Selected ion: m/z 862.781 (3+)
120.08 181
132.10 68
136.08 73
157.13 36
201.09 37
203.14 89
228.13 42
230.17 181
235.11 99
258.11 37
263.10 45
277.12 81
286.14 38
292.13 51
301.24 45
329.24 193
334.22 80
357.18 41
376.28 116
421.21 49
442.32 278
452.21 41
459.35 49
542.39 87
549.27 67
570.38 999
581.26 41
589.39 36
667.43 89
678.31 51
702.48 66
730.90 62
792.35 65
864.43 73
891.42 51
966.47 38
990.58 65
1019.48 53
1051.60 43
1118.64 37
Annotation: 132.10 y1; 203.14 y2; 329.24 b1; 442.32 b2; 570.38 b3; 667.43 b4; 990.58 b7; 1118.64 b8; 301.24 a1; 542.39 a3; 201.09 EA internal; 228.13 VQ internal; 235.11 YA internal; 258.11 EQ internal; 263.10 DF internal; 277.12 FE internal; 286.14 GLD internal; 292.13 QY internal; 357.18 AGLD internal; 421.21 PPPE internal; 452.21 PPEQ internal; 549.27 PPPEQ internal; 581.26 PPEQE internal; 678.31 PPPEQE internal; 120.08 immonium F; 136.08 immonium Y; 230.17 whole tag
Top candidate: (+229.16)-VLQPPPEQENVQYAGLDFEAI (90%)
Chemical formula: C115[13C]4H181N26[15N]O37
Monoisotopic mass: 2585.3216 Da
Intensity explained: 80%
Backbone bonds with an ion: 8 of 20
Protein match: Acylamino-acid-releasing enzyme (APEH, P13798)
Position in protein: 467-487
Neutral mass: 2585.321 Da
Residues the ladder does not order: P5-E7, E9-E19

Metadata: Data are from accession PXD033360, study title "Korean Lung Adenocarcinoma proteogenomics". Source species: Homo sapiens. Recorded for this sample: material: lung tissue; clinical group: never-smoker lung adenocarcinoma without EGFR or ALK alteration; extract: tryptic peptides, high-pH reversed-phase fraction, global proteome; fraction: 4. Proteolytic enzyme: trypsin. Acquired on Q Exactive with HCD.